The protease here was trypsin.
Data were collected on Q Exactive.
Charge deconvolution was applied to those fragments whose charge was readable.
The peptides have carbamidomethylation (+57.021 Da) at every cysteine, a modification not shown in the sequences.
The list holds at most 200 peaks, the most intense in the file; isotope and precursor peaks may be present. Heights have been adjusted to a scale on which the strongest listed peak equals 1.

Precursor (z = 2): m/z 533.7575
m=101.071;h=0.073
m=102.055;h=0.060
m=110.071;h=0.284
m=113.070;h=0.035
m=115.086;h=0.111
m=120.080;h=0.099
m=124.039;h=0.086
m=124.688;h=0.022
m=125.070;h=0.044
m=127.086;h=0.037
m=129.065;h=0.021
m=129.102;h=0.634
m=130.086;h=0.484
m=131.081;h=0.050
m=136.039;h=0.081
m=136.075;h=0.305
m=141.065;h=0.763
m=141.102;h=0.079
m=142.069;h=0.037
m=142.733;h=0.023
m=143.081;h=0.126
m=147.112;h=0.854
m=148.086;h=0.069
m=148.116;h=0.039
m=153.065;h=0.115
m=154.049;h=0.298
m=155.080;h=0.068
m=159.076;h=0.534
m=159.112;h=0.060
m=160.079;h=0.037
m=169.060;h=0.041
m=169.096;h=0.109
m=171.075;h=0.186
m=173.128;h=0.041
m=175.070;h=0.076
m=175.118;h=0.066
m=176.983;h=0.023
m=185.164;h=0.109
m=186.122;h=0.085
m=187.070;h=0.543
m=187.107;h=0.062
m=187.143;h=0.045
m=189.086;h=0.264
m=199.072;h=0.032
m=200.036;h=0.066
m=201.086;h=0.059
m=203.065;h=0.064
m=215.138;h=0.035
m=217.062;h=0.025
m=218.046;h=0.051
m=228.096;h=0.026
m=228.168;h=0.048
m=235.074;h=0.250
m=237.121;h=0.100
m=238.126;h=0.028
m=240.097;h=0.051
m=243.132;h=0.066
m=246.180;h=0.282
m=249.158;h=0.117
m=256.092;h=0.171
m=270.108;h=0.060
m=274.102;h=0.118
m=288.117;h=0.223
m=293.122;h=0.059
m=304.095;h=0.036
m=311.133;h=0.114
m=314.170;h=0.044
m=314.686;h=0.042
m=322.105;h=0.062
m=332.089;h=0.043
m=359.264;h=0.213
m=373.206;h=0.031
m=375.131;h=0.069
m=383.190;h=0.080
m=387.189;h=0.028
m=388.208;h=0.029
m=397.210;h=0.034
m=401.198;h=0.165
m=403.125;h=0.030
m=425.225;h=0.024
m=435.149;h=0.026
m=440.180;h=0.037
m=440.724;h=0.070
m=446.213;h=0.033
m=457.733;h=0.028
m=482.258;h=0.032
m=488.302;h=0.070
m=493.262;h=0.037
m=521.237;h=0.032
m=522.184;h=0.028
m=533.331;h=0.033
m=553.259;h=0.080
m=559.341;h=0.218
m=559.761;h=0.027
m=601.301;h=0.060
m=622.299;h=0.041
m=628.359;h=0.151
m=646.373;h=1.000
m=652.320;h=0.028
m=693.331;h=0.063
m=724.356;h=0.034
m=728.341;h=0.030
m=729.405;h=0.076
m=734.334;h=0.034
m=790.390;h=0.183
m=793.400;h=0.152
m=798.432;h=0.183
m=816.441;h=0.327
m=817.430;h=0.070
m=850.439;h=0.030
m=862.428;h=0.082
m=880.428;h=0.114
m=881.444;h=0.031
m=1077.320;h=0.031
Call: ADSM[Oxidation]SAELVK
Match confidence: confident, 99%
Alternatives: none close
Precursor error: -0.7 ppm
Intensity explained: 51%
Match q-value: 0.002
Observed mass: 1065.500 Da
Order not shown by the fragments: A1-D2
Assigned peaks: 147.112 y1 +K, 246.180 y2 +V, 359.264 y3 +L, 488.302 y4 +E, 559.341 y5 +A, 646.373 y6 +S, 793.400 y7 +M[Oxidation], 397.210 y7^2, 440.724 y8^2 +S, 187.070 b2 +AD, 274.102 b3 +S, 129.102 y1-H2O, 130.086 y1-NH3, 228.168 y2-H2O, 628.359 y6-H2O, 314.686 y6-H2O^2, 729.405 y7-CH4SO, 816.441 y8-CH4SO, 862.428 y8-H2O, 169.060 b2-H2O, 256.092 b3-H2O, 403.125 b4-H2O, 159.076 a2, 270.108 SAE-H2O internal, 288.117 SAE internal, 304.095 SM[Oxidation]S-H2O internal, 314.170 AEL internal, 322.105 SM[Oxidation]S internal, 401.198 SAEL internal, 435.149 M[Oxidation]SAE internal, 102.055 immonium E, 148.116 y1 iso1, 160.079 a2 iso1